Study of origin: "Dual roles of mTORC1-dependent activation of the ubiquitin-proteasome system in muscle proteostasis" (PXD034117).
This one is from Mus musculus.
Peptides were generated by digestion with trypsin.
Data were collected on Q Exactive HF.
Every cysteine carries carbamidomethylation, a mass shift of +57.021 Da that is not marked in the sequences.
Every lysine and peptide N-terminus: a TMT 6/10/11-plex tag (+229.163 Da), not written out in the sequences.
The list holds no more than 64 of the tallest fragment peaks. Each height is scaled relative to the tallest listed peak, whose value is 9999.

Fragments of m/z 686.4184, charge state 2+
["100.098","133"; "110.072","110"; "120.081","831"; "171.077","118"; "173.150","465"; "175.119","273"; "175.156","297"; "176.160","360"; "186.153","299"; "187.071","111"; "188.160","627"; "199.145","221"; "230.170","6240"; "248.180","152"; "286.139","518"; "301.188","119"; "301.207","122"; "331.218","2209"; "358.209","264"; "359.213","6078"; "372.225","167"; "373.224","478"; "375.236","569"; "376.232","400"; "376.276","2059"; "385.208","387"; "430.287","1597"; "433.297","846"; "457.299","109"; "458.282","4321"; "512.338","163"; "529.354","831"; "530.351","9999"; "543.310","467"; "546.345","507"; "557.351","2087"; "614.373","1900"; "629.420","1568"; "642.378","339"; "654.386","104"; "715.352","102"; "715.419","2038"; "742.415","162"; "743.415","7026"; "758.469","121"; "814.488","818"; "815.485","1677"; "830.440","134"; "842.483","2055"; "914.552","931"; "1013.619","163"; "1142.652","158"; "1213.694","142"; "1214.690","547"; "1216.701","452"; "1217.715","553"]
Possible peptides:
1) EVVGEVPGK [99%]
Modifications: only the fixed ones
Formula: C56[13C]8H108N12[15N]2O18
Monoisotopic mass: 1370.8175 Da
Intensity explained: 85%
Bonds covered: 8 of 8
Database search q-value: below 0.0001
Fragment annotation: internal GE (187.071); internal VV (199.145); whole tag (230.170); internal VGE (286.139); a(1) (331.218); b(1) (359.213); y(1) (376.276); internal VVGE (385.208); a(2) (430.287); y(2) (433.297); b(2) (458.282); y(3)-18 (512.338); a(3) (529.354); y(3) (530.351); b(3) (557.351); b(4) (614.373); y(4) (629.420); a(5) (715.419); b(5) (743.415); y(5) (758.469); a(6) (814.488); y(6) (815.485); b(6) (842.483); y(7) (914.552); y(8) (1013.619)